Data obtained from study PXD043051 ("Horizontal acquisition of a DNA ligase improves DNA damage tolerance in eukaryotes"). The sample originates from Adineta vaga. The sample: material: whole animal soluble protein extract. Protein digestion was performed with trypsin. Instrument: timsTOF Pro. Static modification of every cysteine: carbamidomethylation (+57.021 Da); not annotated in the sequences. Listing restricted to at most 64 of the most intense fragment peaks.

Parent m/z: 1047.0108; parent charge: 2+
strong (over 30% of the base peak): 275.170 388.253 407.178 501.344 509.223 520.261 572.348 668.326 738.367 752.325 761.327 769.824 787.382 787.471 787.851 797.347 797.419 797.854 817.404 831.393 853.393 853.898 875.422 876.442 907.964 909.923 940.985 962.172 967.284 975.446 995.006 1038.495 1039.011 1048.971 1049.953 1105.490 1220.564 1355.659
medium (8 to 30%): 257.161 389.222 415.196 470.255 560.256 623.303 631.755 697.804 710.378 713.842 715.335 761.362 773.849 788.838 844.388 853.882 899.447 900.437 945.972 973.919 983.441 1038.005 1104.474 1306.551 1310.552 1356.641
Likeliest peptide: FMQLFAHNDSDQSALIQK
Estimated confidence: 99%
PTMs: none
Monoisotopic mass: 2092.0048 Da
Matched intensity: 50%
Order taken from the database: F1-M2, N8-D9, S10-D11, Q12-S13, Q17-K18
Marked peaks:
787.471 y7
388.253 y3
275.170 y2
1038.495 precursor-NH3(2+)
501.344 y4
787.851 b14-H2O(2+)
787.382 y14(2+)
407.178 b3
853.898 b15(2+)+i
875.422 b7
520.261 b4
738.367 b6
907.964 y16(2+)
752.325 b13-H2O(2+)
761.327 b13(2+)
909.923 b16(2+)
1355.659 y12
853.393 b15(2+)
1104.474 b9
389.222 int. QLF
899.447 y16-NH3(2+)
1306.551 b11
713.842 y13(2+)
1038.005 precursor-H2O(2+)
257.161 y2-H2O
844.388 b15-H2O(2+)